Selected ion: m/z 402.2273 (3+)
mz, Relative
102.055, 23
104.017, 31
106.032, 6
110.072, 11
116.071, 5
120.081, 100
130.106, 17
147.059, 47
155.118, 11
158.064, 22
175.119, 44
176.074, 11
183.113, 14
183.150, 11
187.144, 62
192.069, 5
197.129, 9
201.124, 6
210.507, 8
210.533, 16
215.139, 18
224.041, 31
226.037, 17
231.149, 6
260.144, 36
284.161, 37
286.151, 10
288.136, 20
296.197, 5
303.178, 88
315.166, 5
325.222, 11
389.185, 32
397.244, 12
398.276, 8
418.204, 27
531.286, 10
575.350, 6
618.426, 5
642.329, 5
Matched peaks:
* 175.119 = y1 +R
* 303.178 = y2 +Q
* 418.204 = y3 +D
* 531.286 = y4 +I
* 398.276 = b4
* 286.151 = y2-NH3
* 155.118 = b3-H2O^2
* 102.055 = imm(E)
* 120.081 = imm(F)
Candidates:
#1 KVVAFEIDQR (confidence 99%)
Modifications: none
Calculated mass: 1203.6612 Da
Explained intensity: 38%
Cleavages seen: 5 of 9
Source protein: Ribosomal RNA small subunit methyltransferase A (rsmA, P37468)
Position in protein: 72-81
Organism: Bacillus subtilis
Residues whose order the peaks leave open: K1-A4, F5-E6

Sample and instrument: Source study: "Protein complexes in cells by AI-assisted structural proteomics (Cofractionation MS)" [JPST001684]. The sample analysed here came from Bacillus subtilis subsp. subtilis str. 168. The proteins had been digested by trypsin. Data acquired on Q Exactive.